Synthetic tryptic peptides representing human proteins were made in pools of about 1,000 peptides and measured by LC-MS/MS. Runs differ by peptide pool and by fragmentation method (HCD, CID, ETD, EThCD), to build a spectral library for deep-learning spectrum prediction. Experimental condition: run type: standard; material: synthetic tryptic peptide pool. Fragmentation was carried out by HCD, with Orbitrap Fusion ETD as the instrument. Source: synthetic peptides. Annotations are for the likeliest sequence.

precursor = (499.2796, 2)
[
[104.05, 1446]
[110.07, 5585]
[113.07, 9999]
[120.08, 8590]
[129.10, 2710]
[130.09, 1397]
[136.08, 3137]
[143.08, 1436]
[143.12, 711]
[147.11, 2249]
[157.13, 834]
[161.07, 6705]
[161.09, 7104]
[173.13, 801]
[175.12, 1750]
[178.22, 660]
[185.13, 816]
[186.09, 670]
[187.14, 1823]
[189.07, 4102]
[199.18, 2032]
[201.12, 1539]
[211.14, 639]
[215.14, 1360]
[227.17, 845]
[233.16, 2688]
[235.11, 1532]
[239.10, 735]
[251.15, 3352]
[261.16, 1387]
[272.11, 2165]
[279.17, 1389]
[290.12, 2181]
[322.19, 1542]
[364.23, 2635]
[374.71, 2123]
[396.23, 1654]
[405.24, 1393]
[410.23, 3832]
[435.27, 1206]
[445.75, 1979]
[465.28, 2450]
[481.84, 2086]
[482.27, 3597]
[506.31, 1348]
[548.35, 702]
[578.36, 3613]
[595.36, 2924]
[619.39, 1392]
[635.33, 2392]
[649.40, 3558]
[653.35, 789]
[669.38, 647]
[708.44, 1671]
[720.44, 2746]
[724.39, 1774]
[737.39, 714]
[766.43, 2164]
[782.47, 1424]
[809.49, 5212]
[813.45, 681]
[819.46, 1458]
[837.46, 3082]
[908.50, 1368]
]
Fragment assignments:
161.09 y2
161.07 a2
110.07 imm. H
809.49 y8
189.07 b2
410.23 b8-H2O^2
482.27 y5
251.15 LH internal
837.46 b8
595.36 y6
364.23 LLH internal
465.28 TLLH internal
635.33 b6-H2O
290.12 b3
272.11 b3-H2O
766.43 b7
374.71 b7-H2O^2
199.18 LL-CO internal
445.75 b9-H2O^2
187.14 TL-CO internal
708.44 y7
396.23 y8-H2O^2
322.19 HLA internal
819.46 b8-H2O
104.05 imm. M
143.08 y2-H2O
405.24 y8^2
908.50 b9
215.14 TL internal
435.27 LHLA internal
227.17 LL internal
157.13 LA-CO internal
185.13 LA internal
653.35 b6
Hits:
- GMTLLHLAAA (99%)
PTMs: none; Elemental formula: C44H76N12O12S; Matched intensity: 57%; Cleavages seen: 8 of 9; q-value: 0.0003; Specificity: one end was not made by the enzyme